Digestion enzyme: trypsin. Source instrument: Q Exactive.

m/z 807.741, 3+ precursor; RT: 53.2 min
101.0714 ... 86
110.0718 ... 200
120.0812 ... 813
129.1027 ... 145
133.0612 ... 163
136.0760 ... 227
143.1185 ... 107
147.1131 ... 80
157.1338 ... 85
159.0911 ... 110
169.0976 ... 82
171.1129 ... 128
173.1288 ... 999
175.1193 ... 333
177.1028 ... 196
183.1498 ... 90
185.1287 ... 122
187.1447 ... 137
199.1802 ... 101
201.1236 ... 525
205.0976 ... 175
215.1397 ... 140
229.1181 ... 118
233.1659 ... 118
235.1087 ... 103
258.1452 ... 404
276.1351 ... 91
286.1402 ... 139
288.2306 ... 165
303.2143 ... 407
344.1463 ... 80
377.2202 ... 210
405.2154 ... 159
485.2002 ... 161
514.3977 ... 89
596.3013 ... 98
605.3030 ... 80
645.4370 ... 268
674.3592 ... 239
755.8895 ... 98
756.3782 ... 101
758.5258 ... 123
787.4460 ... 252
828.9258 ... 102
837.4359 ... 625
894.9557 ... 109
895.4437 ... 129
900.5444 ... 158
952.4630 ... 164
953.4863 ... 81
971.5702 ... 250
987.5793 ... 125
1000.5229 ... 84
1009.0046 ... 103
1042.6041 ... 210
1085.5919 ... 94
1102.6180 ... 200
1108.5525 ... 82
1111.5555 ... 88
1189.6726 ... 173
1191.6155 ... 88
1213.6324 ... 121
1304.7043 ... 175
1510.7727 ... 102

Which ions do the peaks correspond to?
imm(F) at 120.0812, IG-CO internal at 143.1185, AL-CO internal at 157.1338, IG internal at 171.1129, a2+ at 173.1288, y1+ at 175.1193, GF-CO internal at 177.1028, AL internal at 185.1287, b2+ at 201.1236, GF internal at 205.0976, ID internal at 229.1181, b3+ at 258.1452, y2+ at 303.2143, IDD internal at 344.1463, a4+ at 377.2202, b4+ at 405.2154, PSNAD internal at 485.2002, y6+ at 674.3592, y7+ at 787.4460, y16-NH3++ at 828.9258, y16++ at 837.4359, y17++ at 894.9557, y18++ at 952.4630, y9+ at 971.5702, y19++ at 1009.0046, y10+ at 1042.6041, y11+ at 1189.6726, y12+ at 1304.7043

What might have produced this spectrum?
SIGFIDDPSNADFAALLNAADKR (confidence 0.99)